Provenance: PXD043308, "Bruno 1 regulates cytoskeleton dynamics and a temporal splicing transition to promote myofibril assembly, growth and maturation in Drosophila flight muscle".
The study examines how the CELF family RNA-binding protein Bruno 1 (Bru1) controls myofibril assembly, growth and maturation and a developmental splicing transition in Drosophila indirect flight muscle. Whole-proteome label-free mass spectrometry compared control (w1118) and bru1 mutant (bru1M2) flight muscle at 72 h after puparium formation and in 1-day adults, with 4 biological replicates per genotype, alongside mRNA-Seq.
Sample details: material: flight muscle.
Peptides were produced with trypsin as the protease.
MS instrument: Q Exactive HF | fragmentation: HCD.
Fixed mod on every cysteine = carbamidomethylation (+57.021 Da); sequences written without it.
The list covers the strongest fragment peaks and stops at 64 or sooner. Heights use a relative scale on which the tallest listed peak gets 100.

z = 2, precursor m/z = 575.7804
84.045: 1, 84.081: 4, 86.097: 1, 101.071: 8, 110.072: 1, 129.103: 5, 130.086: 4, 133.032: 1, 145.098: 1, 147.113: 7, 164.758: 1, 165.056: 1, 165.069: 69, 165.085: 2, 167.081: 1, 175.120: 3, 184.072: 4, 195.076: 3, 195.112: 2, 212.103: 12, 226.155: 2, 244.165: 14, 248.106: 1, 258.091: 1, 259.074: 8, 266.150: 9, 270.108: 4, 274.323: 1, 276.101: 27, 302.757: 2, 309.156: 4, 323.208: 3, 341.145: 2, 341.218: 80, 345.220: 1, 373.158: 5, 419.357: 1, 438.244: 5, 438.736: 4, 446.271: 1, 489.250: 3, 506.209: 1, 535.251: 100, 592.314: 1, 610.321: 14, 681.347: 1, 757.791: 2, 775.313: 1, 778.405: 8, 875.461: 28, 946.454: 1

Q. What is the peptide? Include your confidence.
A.
#1 M(+15.99)QPPAPGDPPK [99%]

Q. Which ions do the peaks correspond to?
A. y(1) (147.113), y(2) (244.165), y(3) (341.218), y(6) (610.321), y(8) (778.405), y(9) (875.461), b(2) (276.101), b(3) (373.158), y(1)-H2O (129.103), y(1)-NH3 (130.086), y(2)-H2O (226.155), y(3)-H2O (323.208), y(6)-H2O (592.314), b(2)-CH4SO (212.103), b(2)-H2O (258.091), b(2)-NH3 (259.074), b(3)-CH4SO (309.156), a(2) (248.106), internal PP (195.112), internal PPA (266.150), internal PGD (270.108), internal APGD (341.145), internal PPAPGD (535.251), Q-NH3 immonium (84.045), K-NH3 immonium (84.081), Q immonium (101.071)